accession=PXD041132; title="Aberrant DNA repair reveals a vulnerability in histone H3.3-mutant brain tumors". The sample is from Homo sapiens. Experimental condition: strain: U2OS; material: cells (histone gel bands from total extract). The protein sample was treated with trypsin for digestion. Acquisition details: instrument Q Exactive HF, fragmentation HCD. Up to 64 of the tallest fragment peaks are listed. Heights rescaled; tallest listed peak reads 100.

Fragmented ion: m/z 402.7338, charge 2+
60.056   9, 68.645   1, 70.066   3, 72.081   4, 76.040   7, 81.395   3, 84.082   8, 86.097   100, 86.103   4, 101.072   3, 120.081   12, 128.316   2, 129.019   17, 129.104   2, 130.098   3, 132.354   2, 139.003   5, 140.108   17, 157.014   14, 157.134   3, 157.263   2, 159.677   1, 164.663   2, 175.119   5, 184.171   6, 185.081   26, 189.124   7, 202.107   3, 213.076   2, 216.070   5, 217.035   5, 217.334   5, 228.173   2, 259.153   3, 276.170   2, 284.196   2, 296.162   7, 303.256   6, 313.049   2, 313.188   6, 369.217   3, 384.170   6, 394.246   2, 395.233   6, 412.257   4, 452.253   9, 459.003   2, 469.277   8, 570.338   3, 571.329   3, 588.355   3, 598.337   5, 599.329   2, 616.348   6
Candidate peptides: {"QK(+56.03)VGFLG": "highly likely, 85%"}
PTMs: propionylation on K2
Calculated mass: 803.4541 Da
Bonds covered: 5 of 6
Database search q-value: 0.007
Taxon: Homo sapiens
Neutral mass: 803.453 Da
Identified fragments:
- immonium V, 72.081
- y1, 76.040
- immonium L/I, 86.097
- a1, 101.072
- immonium F, 120.081
- y2, 189.124
- int(K(+56.03)V), 284.196
- b2-NH3, 296.162
- b2, 313.188
- b3-H2O, 394.246
- b3-NH3, 395.233
- b3, 412.257
- b4-NH3, 452.253
- b4, 469.277
- a5, 588.355
- b5-H2O, 598.337
- b5, 616.348